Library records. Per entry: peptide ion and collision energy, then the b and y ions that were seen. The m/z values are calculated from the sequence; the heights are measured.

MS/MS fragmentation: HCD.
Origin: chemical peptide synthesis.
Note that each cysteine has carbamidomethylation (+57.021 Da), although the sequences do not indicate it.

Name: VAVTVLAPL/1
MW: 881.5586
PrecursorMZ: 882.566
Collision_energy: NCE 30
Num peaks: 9
171.113 21 b2
229.155 71 y2
270.181 27 b3
300.192 40 y3
371.229 100 b4
413.276 19 y4
470.297 65 b5
583.381 49 b6
654.419 25 b7

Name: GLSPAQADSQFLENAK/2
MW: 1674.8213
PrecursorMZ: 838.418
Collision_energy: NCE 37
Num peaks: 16
147.113 64 y1
171.113 83 b2
218.150 46 y2
258.145 24 b3
332.193 100 y3
461.235 90 y4
574.320 74 y5
709.849 13 y13^2
721.388 60 y6
849.446 15 y7
936.479 73 y8
1051.505 67 y9
1122.543 83 y10
1250.601 28 y11
1321.638 32 y12
1418.691 13 y13

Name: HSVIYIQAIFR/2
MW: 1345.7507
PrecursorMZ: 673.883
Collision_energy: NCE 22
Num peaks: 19
175.119 8 y1
225.098 100 b2
322.187 8 y2
324.167 51 b3
435.271 3 y3
437.251 58 b4
506.309 8 y4
600.314 17 b5
605.353 3 y10^2
634.367 24 y5
713.398 16 b6
747.451 29 y6
841.457 7 b7
910.515 71 y7
912.494 3 b8
1023.599 65 y8
1025.578 7 b9
1122.667 67 y9
1209.699 49 y10

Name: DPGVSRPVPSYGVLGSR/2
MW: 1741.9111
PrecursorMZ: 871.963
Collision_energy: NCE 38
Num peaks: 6
175.119 5 y1
213.087 1 b2
270.108 3 b3
814.449 100 y16^2
935.495 7 y9
1131.616 15 y11

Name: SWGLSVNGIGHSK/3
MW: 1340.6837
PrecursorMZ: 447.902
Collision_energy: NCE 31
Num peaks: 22
147.113 9 y1
214.616 2 y4^2
234.145 23 y2
274.119 59 b2
299.669 4 y6^2
331.140 16 b3
356.690 10 y7^2
371.204 16 y3
406.225 5 y8^2
428.225 67 y4
444.224 3 b4
449.741 22 y9^2
506.283 3 y10^2
531.256 5 b5
534.793 16 y11^2
541.309 15 y5
598.331 70 y6
712.374 100 y7
801.389 2 b8
811.442 24 y8
898.474 52 y9
1068.580 1 y11

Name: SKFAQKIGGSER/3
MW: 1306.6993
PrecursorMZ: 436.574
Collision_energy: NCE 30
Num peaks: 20
175.119 15 y1
216.134 21 b2
304.162 5 y2
363.203 8 b3
373.711 10 y7^2
391.194 2 y3
402.242 4 b7^2
434.240 3 b4
437.741 5 y8^2
448.215 12 y4
473.259 21 y9^2
505.237 100 y5
546.793 69 y10^2
562.298 4 b5
610.841 2 y11^2
618.321 45 y6
690.393 8 b6
746.416 18 y7
874.474 5 y8
945.511 2 y9

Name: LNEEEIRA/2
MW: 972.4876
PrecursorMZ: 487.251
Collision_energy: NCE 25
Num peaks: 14
228.134 46 b2
246.156 18 y2
357.177 12 b3
359.240 20 y3
373.688 2 y6^2
430.709 13 y7^2
442.727 4 b7^2
486.219 3 b4
488.283 39 y4
615.262 2 b5
617.325 41 y5
728.346 7 b6
746.368 100 y6
860.411 46 y7

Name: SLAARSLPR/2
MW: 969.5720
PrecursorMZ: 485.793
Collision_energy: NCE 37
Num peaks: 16
175.119 64 y1
201.123 100 b2
272.160 42 b3
314.698 5 y5^2
343.198 5 b4
350.217 9 y6^2
385.256 13 y3
385.735 15 y7^2
442.277 9 y8^2
472.288 60 y4
499.299 27 b5
586.331 27 b6
628.389 2 y5
699.415 55 b7
770.463 7 y7
796.468 13 b8

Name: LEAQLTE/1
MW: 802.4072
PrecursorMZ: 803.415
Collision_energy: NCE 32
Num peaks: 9
148.060 5 y1
243.134 100 b2
249.108 15 y2
314.171 37 b3
362.192 6 y3
442.230 48 b4
490.251 4 y4
555.314 15 b5
656.361 5 b6

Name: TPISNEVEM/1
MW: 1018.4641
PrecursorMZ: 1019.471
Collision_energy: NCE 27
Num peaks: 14
150.058 1 y1
199.108 10 b2
279.101 3 y2
312.192 16 b3
378.169 4 y3
399.224 18 b4
507.212 2 y4
513.267 22 b5
621.255 3 y5
642.309 100 b6
708.287 8 y6
741.378 66 b7
870.420 45 b8
918.424 13 y8

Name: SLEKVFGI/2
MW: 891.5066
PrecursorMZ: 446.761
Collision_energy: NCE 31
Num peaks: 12
132.102 39 y1
189.123 38 y2
201.123 55 b2
330.166 8 b3
336.192 22 y3
435.260 13 y4
557.329 20 b5
563.355 38 y5
692.398 100 y6
704.398 7 b6
761.419 17 b7
805.482 5 y7

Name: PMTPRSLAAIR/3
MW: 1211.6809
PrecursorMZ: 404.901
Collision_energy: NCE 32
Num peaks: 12
175.119 32 y1
229.101 8 b2
288.203 2 y2
330.148 1 b3
359.240 3 y3
393.751 1 y7^2
430.277 9 y4
442.277 30 y8^2
492.801 51 y9^2
543.361 4 y5
558.321 100 y10^2
630.393 13 y6